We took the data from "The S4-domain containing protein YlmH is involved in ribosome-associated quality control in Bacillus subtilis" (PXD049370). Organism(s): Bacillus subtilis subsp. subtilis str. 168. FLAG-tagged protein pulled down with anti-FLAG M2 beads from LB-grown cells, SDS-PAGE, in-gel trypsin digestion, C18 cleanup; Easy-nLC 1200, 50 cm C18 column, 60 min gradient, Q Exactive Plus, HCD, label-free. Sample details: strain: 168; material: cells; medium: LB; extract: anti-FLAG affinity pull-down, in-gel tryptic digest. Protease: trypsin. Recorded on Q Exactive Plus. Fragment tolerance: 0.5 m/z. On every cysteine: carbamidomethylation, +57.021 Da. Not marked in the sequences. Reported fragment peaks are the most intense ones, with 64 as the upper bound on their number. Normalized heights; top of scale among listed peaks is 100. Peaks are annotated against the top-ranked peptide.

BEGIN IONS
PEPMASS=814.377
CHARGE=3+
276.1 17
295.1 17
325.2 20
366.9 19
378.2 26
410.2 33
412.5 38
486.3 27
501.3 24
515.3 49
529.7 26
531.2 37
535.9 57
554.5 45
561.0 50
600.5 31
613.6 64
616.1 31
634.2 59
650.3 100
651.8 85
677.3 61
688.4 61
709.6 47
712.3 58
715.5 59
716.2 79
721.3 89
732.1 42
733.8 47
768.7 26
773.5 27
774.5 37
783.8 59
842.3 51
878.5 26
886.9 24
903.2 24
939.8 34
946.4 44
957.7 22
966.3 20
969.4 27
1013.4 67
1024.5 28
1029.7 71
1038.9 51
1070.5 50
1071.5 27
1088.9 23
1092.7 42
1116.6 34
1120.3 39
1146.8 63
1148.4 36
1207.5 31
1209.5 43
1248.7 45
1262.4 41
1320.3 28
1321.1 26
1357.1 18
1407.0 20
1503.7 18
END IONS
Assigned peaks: 486.3 b5-17, 634.2 y12(2+), 650.3 y6, 677.3 y13(2+), 721.3 y7, 939.8 b19(2+), 946.4 b9, 966.3 b20-18(2+), 1013.4 y20(2+), 1070.5 b11-18, 1148.4 b23(2+), 1262.4 b13
Assignment: QISSSSEQVAASSEELSASAEESK - 0.90
Mods: none
Bond coverage: 9 of 23
Protein match: Putative methyl-accepting chemotaxis protein YoaH (yoaH, C0SP89)
Organism: Bacillus subtilis
Order taken from the database: Q1-S4, S5-V9, E14-S17, A20-S23